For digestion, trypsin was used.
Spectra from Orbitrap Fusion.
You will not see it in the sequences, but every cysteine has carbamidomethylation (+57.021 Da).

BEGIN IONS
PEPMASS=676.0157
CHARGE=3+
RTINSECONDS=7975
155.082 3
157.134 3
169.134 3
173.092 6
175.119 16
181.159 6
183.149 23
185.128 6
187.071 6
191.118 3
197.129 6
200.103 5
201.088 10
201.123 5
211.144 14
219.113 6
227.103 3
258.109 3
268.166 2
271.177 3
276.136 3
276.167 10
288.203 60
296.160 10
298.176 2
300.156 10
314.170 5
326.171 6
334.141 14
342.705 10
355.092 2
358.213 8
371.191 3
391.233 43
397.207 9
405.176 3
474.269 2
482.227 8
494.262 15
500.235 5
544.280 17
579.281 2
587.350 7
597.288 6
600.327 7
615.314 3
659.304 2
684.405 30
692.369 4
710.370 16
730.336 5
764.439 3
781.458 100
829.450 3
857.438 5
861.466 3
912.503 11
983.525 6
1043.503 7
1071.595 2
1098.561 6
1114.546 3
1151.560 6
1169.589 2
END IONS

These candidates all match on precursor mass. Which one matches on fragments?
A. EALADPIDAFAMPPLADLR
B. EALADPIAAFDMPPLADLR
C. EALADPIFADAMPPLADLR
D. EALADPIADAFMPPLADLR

Best fit: C

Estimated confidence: 0.99
Peaks accounted for:
- 781.458: y(7)+
- 288.203: y(2)+
- 391.233: y(7)++
- 684.405: y(6)+
- 183.149: PI-CO internal
- 544.280: PIFAD internal
- 710.370: b(7)+
- 175.119: y(1)+
- 494.262: PPLAD internal
- 211.144: PI internal
- 334.141: FAD internal
- 912.503: y(8)+
- 300.156: LAD internal
- 201.088: b(2)+
- 296.160: b(3)-H2O+
- 342.705: y(6)++
- 397.207: LADP internal
- 482.227: b(5)-H2O+
- 358.213: PIF internal
- 587.350: y(5)+
- 1043.503: b(10)+
- 185.128: AL internal
- 326.171: DPI internal
- 219.113: FA internal
- 1098.561: y(10)+
- 597.288: b(6)+
- 187.071: AD internal
- 983.525: y(9)+
- 173.092: a(2)+
- 500.235: b(5)+
- 857.438: b(8)+
- 314.170: b(3)+
- 692.369: b(7)-H2O+
- 271.177: y(2)-NH3+
- 258.109: ADA internal
- 829.450: a(8)+
- 405.176: FADA internal
- 191.118: FA-CO internal
- 1114.546: b(11)+
- 615.314: PIFADA internal
- 764.439: y(7)-NH3+
- 157.134: AL-CO internal
- 371.191: ALAD internal
- 1169.589: y(11)+
- 579.281: b(6)-H2O+
- 474.269: y(4)+